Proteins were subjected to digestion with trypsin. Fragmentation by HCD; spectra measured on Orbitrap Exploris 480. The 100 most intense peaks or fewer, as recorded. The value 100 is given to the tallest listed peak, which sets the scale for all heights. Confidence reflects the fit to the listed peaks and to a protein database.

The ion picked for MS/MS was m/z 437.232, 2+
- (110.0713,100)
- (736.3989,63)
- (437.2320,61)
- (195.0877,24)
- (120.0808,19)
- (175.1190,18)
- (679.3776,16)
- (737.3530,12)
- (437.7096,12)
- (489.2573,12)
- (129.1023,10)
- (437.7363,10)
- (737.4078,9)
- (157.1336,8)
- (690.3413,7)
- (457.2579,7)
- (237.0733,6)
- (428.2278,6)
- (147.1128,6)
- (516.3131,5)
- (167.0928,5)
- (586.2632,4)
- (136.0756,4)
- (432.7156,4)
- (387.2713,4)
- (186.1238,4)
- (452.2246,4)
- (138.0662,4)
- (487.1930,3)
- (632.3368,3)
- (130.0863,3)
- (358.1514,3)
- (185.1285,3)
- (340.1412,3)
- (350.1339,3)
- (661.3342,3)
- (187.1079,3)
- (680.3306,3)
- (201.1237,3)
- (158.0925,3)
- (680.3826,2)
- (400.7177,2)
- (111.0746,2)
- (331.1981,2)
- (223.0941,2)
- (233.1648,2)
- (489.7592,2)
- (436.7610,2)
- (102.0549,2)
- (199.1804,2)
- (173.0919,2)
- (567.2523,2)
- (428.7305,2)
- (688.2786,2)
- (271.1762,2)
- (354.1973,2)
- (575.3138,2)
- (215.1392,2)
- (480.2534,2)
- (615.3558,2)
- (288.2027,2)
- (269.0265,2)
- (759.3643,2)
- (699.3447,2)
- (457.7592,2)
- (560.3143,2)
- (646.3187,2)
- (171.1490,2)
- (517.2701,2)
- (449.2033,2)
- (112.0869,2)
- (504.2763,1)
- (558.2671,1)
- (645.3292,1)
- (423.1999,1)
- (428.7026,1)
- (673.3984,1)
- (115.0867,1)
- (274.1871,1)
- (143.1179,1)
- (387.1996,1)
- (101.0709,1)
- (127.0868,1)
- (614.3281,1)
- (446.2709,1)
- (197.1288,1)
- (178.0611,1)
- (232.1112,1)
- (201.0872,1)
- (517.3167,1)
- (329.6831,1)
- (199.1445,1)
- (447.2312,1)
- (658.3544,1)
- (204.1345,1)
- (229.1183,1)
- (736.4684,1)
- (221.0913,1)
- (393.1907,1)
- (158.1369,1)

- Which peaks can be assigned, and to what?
  immonium E: 102.05
immonium H: 110.07
immonium H M+1: 111.07
immonium R-NH3: 112.09
immonium Y: 136.08
y1-NH3: 158.09
a2: 167.09
y1: 175.12
b2: 195.09
int. EV-CO: 201.12
int. GY: 221.09
int. EV: 229.12
y2-NH3: 271.18
y2: 288.20
b3-H2O: 340.14
int. GYE: 350.13
b3: 358.15
y3: 387.27
precursor-H2O 2+: 428.23
precursor-H2O 2+ M+1: 428.73
precursor 2+: 437.23
precursor 2+ M+1: 437.74
int. GYEV: 449.20
b4: 487.19
y4: 516.31
y4 M+1: 517.32
a5: 558.27
b5: 586.26
y5: 679.38
y5 M+1: 680.38
b6: 699.34
y6: 736.40
y6 M+1: 737.41

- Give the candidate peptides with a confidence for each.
  HGYEVIR (prob. 99%)
Further peaks fit a co-eluting peptide: HGLDNYR/2 at m/z 437.71, with b4 423.20, y3 452.22, y4 567.25, y6 737.35